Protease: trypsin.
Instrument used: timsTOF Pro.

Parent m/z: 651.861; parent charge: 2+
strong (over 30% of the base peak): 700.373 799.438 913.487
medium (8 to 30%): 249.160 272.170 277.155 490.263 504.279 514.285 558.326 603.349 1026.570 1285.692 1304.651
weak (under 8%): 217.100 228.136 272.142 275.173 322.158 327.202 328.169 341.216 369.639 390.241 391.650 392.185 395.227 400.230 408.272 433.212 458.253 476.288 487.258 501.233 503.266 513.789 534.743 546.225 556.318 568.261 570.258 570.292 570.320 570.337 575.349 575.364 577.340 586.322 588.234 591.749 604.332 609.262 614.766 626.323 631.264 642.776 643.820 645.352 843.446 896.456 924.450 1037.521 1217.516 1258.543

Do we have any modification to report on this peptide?
Modifications to report: none.

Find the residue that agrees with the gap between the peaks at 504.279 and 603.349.
Delta = 99.070; match: valine (V) (residue mass 99.068).

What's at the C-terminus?
Residue: arginine (R).

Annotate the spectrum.
y(2) 272.170, y(3) 400.230, y(5) 556.318, y(7) 700.373, y(8) 799.438, y(9) 913.487, y(10) 1026.570, y(10)^2+ 513.789, y(11)^2+ 570.337, b(2) 277.155, b(3) 390.241, b(4) 504.279, b(5) 603.349, y(6)-NH3 626.323, y(9)-NH3 896.456, b(4)-NH3 487.258, b(5)-NH3 586.322, a(2) 249.160, a(4) 476.288, internal IN 228.136, internal INV 327.202, internal LIN 341.216

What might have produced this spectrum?
YLINVGSVGQPR, probability 0.99

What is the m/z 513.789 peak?
The peak at m/z 513.789 belongs to y(10)^2+, i.e. the last 10 residues (INVGSVGQPR), charge 2+.

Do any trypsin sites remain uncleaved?
No.